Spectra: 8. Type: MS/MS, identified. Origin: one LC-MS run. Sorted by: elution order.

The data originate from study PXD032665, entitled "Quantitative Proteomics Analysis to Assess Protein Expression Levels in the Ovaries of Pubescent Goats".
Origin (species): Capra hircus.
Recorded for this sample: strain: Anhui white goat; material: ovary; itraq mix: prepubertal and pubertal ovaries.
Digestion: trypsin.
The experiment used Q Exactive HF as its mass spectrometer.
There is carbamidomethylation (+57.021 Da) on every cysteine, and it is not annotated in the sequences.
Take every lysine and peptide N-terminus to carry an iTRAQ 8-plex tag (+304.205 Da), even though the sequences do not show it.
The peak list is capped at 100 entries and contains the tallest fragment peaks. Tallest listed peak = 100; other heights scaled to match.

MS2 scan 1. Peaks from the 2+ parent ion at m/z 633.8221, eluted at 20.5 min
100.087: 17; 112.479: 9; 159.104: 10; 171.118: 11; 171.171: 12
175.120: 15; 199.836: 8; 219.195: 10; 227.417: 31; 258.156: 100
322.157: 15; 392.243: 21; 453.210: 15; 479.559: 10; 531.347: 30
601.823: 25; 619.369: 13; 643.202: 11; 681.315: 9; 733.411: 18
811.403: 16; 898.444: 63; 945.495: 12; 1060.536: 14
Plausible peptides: {"SINNPDM(+15.99)R": "near certain"}
Peaks accounted for: 175.12 y1, 258.16 y2-64, 322.16 y2, 392.24 b1, 601.82 p-64^2, 619.37 b3, 733.41 b4, 811.40 y7-64, 945.50 b6

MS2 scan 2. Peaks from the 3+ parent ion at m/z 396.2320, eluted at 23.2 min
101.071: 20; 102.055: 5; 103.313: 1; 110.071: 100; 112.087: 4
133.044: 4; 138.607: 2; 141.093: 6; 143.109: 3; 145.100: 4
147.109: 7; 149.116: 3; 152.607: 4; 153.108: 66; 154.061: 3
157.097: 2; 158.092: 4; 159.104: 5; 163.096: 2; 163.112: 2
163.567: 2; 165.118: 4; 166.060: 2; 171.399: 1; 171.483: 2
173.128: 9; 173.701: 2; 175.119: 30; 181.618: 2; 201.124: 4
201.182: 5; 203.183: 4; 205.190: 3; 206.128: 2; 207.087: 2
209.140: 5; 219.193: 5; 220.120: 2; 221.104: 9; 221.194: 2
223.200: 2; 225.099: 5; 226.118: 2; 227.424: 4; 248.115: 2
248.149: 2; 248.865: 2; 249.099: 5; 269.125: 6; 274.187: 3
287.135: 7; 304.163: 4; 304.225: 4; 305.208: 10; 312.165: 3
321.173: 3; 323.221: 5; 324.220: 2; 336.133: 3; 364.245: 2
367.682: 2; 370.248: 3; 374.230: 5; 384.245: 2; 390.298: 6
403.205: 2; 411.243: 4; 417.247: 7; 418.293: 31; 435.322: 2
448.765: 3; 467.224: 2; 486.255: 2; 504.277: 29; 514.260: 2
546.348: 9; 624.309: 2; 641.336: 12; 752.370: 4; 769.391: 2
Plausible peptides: {"LQHSIER": "near certain"}
Peaks accounted for: 101.07 immonium Q, 102.06 immonium E, 110.07 immonium H, 112.09 immonium R-17, 158.09 y1-17, 173.13 int SI-28, 175.12 y1, 201.12 int SI, 207.09 int HS-18, 225.10 int HS, 287.14 y2-17, 304.16 y2, 312.17 y5-18^2, 321.17 y5^2, 390.30 a1, 417.25 y3, 418.29 b1, 467.22 int HSIE, 504.28 y4, 546.35 b2, 624.31 y5-17, 641.34 y5, 752.37 y6-17, 769.39 y6

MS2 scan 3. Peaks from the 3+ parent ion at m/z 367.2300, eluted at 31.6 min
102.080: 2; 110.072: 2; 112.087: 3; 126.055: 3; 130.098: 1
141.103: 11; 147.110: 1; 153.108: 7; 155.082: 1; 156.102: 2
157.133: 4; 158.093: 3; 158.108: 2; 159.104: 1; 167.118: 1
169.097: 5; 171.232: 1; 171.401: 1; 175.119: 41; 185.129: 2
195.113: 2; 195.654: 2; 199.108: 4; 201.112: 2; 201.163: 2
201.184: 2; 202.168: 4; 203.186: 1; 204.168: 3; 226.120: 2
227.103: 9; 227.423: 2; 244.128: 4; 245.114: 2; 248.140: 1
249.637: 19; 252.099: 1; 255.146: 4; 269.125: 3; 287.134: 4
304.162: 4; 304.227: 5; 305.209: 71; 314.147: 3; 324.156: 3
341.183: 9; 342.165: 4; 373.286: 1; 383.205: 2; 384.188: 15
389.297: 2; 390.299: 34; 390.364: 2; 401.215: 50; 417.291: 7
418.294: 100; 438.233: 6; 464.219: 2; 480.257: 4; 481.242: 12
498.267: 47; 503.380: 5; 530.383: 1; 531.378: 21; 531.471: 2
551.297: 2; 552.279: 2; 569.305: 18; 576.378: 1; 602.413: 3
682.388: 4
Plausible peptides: {"IIAPPER": "near certain"}
Peaks accounted for: 112.09 immonium R-17, 141.10 int AP-28, 157.13 int IA-28, 158.09 y1-17, 167.12 int PP-28, 169.10 int AP, 175.12 y1, 185.13 int IA, 195.11 int PP, 199.11 int PE-28, 201.11 y3^2, 227.10 int PE, 249.64 y4^2, 287.13 y2-17, 304.16 y2, 324.16 int PPE, 383.21 y3-18, 384.19 y3-17, 390.30 a1, 401.22 y3, 418.29 b1, 480.26 y4-18, 481.24 y4-17, 498.27 y4, 531.38 b2, 551.30 y5-18, 552.28 y5-17, 569.31 y5, 602.41 b3, 682.39 y6

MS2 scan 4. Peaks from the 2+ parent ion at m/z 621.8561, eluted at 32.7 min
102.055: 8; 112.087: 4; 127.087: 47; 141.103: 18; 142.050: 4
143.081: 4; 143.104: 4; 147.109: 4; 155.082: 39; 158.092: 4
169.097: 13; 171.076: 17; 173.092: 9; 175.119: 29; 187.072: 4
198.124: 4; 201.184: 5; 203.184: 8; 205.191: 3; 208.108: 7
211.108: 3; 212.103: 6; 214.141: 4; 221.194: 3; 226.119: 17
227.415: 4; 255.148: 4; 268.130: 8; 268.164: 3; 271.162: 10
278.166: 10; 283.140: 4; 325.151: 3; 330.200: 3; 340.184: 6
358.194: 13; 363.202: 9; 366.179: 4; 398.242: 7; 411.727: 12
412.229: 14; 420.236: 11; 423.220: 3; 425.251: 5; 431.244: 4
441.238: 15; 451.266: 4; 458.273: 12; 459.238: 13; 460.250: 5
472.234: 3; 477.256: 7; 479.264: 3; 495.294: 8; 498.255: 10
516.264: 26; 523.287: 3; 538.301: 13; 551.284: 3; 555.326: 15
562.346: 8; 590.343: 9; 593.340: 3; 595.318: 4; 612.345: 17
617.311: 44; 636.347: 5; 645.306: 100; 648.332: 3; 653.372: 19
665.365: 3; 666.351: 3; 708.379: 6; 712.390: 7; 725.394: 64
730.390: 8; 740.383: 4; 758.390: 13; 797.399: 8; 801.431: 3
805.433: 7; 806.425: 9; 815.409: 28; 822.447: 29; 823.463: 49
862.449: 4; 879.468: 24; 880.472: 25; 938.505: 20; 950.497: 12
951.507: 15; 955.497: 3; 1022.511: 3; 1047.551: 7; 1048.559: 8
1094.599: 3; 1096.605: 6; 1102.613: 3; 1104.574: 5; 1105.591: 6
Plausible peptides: {"DGLPGGPGLR": "near certain"}
Peaks accounted for: 112.09 immonium R-17, 158.09 y1-17, 175.12 y1, 420.24 b1, 425.25 y4-17, 459.24 b2-18, 477.26 b2, 562.35 a3, 590.34 b3, 636.35 y7-17, 653.37 y7, 801.43 b6, 823.46 y9, 880.47 b7-18, 955.50 b8

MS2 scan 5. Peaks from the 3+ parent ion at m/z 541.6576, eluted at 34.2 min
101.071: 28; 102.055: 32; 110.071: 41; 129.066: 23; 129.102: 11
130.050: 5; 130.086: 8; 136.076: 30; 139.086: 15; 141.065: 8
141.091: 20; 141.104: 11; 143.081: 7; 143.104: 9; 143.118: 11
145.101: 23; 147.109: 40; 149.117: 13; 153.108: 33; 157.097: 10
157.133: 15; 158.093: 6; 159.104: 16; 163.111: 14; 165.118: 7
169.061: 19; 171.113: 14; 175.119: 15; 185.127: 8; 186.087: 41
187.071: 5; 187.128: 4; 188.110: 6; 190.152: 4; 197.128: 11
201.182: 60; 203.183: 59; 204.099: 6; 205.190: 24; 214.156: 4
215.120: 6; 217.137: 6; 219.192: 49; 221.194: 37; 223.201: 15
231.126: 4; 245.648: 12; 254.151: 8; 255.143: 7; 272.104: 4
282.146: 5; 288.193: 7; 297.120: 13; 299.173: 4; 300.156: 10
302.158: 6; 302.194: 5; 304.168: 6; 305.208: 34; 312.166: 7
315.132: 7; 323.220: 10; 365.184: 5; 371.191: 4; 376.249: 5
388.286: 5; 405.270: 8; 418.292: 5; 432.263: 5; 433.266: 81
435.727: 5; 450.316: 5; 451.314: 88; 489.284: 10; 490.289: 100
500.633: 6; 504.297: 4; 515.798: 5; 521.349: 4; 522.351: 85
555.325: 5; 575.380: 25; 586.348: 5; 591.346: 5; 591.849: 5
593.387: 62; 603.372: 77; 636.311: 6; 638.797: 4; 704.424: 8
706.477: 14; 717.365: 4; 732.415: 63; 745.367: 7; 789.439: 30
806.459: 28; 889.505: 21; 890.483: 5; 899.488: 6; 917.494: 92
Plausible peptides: {"QGLEGQLAAK": "near certain"}
Peaks accounted for: 101.07 immonium Q, 102.06 immonium E, 305.21 cleaved tag, 405.27 a1, 433.27 b1, 451.31 y1, 490.29 b2, 522.35 y2, 575.38 a3, 586.35 b3-17, 593.39 y3, 603.37 b3, 706.48 y4, 732.42 b4, 789.44 b5, 899.49 b6-18, 917.49 b6

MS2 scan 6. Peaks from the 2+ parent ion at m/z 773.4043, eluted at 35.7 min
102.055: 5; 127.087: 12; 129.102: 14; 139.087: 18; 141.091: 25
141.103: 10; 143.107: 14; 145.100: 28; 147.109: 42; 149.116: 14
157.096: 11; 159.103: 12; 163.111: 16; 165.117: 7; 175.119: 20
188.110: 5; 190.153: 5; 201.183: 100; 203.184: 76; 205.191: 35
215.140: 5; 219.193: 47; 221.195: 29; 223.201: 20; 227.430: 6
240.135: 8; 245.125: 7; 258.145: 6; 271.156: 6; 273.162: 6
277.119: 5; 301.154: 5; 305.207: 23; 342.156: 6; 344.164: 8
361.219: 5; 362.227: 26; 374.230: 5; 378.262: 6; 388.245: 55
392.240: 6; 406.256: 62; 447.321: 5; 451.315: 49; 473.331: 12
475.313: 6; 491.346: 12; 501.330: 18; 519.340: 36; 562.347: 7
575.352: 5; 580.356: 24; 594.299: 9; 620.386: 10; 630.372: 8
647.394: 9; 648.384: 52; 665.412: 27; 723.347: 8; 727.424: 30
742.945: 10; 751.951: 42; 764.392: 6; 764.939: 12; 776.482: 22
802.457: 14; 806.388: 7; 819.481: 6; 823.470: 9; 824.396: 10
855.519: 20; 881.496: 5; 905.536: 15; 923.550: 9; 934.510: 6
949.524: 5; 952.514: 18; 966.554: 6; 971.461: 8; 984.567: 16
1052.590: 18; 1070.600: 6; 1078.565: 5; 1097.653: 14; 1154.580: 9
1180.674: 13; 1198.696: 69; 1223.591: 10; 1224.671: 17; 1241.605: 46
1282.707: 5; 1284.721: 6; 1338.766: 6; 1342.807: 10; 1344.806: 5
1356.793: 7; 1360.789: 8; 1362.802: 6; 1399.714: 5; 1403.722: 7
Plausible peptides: {"SSDETFITVSR": "very likely"}
Peaks accounted for: 102.06 immonium E, 175.12 y1, 245.13 y2-17, 361.22 y3, 575.35 y5, 594.30 b3, 723.35 b4, 806.39 b5-18, 823.47 y7, 824.40 b5, 934.51 y8-18, 952.51 y8, 971.46 b6, 1154.58 y10

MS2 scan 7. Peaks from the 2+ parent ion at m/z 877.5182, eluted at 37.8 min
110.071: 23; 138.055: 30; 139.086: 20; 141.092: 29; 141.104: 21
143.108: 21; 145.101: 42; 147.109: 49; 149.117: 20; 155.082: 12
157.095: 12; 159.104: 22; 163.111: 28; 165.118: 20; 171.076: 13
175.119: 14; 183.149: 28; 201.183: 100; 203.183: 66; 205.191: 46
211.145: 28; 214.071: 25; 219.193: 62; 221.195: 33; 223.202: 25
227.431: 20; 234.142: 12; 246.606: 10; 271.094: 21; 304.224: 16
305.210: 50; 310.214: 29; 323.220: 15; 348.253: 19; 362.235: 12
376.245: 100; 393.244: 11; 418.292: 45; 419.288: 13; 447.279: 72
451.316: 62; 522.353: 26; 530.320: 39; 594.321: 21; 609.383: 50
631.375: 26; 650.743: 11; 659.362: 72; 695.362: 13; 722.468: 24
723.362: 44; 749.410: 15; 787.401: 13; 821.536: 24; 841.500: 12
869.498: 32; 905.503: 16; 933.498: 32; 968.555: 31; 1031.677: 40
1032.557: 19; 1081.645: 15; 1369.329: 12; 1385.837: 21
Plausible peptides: {"AAM(+15.99)EPIVISAK": "near certain"}
Peaks accounted for: 305.21 cleaved tag, 348.25 a1, 376.25 b1, 419.29 a2, 451.32 y1, 522.35 y2, 530.32 b3-64, 594.32 b3, 609.38 y3, 659.36 b4-64, 695.36 a4, 722.47 y4, 723.36 b4, 821.54 y5, 869.50 b6-64, 905.50 a6, 933.50 b6, 1031.68 y7, 1032.56 b7, 1081.65 b8-64

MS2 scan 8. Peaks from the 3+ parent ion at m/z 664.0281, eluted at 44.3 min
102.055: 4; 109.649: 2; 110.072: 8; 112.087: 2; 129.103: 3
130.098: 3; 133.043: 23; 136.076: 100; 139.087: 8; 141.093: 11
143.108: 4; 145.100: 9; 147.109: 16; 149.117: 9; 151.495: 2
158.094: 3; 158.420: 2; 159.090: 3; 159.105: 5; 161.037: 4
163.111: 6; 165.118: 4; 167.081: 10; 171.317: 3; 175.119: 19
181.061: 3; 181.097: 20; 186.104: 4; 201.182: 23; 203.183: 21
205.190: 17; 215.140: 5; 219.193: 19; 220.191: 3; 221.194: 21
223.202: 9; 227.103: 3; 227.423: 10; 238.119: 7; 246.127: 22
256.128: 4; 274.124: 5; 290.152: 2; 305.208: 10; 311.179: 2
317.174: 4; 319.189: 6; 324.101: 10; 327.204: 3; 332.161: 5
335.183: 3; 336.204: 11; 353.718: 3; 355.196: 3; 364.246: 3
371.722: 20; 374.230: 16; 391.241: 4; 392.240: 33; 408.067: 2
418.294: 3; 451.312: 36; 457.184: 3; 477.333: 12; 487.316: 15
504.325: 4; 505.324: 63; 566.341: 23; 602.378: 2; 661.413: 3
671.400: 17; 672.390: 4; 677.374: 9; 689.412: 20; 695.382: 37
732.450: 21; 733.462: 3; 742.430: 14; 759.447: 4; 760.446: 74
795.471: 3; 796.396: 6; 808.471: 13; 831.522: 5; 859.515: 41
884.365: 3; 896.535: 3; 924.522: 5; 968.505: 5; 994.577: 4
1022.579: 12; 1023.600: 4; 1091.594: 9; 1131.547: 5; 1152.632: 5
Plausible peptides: {"SLPSAVYCIEDK": "near certain"}
Peaks accounted for: 102.06 immonium E, 133.04 immonium C(cam), 136.08 immonium Y, 238.12 int PSA-18, 256.13 int PSA, 305.21 cleaved tag, 324.10 int YC, 355.20 int PSAV, 364.25 a1, 392.24 b1, 451.31 y1, 477.33 a2, 487.32 b2-18, 505.32 b2, 566.34 y2, 602.38 b3, 661.41 a4, 671.40 b4-18, 677.37 y3-18, 689.41 b4, 695.38 y3, 732.45 a5, 742.43 b5-18, 760.45 b5, 808.47 y4, 831.52 a6, 859.52 b6, 968.51 y5, 994.58 a7, 1022.58 b7, 1131.55 y6